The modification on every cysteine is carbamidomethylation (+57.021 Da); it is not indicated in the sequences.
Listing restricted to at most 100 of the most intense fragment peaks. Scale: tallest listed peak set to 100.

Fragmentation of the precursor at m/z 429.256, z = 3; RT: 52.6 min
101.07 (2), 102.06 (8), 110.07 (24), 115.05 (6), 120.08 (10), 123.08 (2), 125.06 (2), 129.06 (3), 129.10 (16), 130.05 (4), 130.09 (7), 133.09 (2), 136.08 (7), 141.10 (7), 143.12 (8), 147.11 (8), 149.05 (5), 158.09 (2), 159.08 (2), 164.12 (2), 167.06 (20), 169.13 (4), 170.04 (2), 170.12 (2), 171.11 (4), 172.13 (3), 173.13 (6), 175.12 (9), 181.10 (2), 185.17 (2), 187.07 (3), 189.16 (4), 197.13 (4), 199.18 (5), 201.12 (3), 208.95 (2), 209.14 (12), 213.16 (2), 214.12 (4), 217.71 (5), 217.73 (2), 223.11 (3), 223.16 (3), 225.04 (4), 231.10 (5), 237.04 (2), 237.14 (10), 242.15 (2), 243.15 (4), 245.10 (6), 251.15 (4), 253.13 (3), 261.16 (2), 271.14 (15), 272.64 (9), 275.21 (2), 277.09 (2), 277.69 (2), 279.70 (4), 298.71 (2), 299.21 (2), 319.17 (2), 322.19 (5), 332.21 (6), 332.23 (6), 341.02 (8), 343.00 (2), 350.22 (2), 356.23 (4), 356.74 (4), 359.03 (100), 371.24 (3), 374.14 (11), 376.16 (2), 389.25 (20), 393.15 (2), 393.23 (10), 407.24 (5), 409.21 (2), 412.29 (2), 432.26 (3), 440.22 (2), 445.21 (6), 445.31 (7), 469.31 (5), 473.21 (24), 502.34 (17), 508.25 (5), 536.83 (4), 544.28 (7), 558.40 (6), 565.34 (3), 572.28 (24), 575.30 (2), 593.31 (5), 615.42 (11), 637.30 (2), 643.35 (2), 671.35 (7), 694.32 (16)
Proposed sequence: VPM[Oxidation]EVVLLK[GG]K
Posterior probability: 99%
Modifications: oxidation on M3 and a diglycine remnant of ubiquitin on K9
Formula: C58H104N14O16S
Protein's organism: Homo sapiens
Observed mass: 1284.746 Da
Order taken from the database: V1-P2, M3-E4
Ion assignments: 572.28 b5, 473.21 b4, 389.25 y2, 502.34 y3, 129.10 y1-H2O, 615.42 y4, 102.06 E immonium, 147.11 y1, 130.09 y1-NH3, 544.28 a5, 671.35 b6, 445.21 a4, 197.13 b2, 169.13 a2, 371.24 y2-H2O, 643.35 a6, 409.21 b4-CH4SO

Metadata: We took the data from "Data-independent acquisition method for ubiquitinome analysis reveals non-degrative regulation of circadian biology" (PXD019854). The sample originates from Homo sapiens. Recorded for this sample: strain: U2OS; material: cells; treatment: MG132 (proteasome inhibitor); dose: 10 µM; time: 4 h; medium: DMEM with 10% fetal bovine serum; extract: diGly (K-ε-GG) antibody enrichment; fraction: pool P2. The digestion used trypsin. Note that the data were acquired on Q Exactive with HCD fragmentation.